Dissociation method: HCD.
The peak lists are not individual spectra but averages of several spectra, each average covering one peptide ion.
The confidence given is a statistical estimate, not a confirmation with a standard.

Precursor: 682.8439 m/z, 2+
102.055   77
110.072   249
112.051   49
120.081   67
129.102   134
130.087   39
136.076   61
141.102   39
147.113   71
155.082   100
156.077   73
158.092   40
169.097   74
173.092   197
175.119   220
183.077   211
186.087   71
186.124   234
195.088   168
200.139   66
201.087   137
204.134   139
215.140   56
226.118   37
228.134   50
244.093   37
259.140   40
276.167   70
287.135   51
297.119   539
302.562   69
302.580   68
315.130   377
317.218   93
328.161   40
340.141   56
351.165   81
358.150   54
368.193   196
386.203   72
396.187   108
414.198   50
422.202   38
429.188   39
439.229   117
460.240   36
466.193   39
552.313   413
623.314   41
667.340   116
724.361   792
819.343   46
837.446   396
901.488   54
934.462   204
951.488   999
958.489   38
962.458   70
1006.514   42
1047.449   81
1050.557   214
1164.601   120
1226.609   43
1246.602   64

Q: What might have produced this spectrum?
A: EANVNLGDLYTR, probability 0.99

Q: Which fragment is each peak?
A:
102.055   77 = a1
110.072   249 = ?
112.051   49 = ?
120.081   67 = ?
129.102   134 = ?
130.087   39 = ?
136.076   61 = immonium Y
141.102   39 = ?
147.113   71 = ?
155.082   100 = ?
156.077   73 = ?
158.092   40 = y1-NH3
169.097   74 = ?
173.092   197 = a2
175.119   220 = y1
183.077   211 = b2-H2O
186.087   71 = int. AN
186.124   234 = ?
195.088   168 = ?
200.139   66 = int. NL-CO
201.087   137 = b2
204.134   139 = ?
215.140   56 = ?
226.118   37 = ?
228.134   50 = int. NL
244.093   37 = ?
259.140   40 = y2-NH3
276.167   70 = y2
287.135   51 = a3
297.119   539 = b3-H2O
302.562   69 = ?
302.580   68 = ?
315.130   377 = b3
317.218   93 = ?
328.161   40 = int. NVN
340.141   56 = ?
351.165   81 = ?
358.150   54 = ?
368.193   196 = ?
386.203   72 = a4
396.187   108 = b4-H2O
414.198   50 = b4
422.202   38 = y3-NH3
429.188   39 = ?
439.229   117 = y3
460.240   36 = ?
466.193   39 = ?
552.313   413 = y4
623.314   41 = b6-H2O
667.340   116 = y5
724.361   792 = y6
819.343   46 = ?
837.446   396 = y7
901.488   54 = ?
934.462   204 = y8-NH3
951.488   999 = y8
958.489   38 = ?
962.458   70 = ?
1006.514   42 = ?
1047.449   81 = ?
1050.557   214 = y9
1164.601   120 = y10
1226.609   43 = ?
1246.602   64 = ?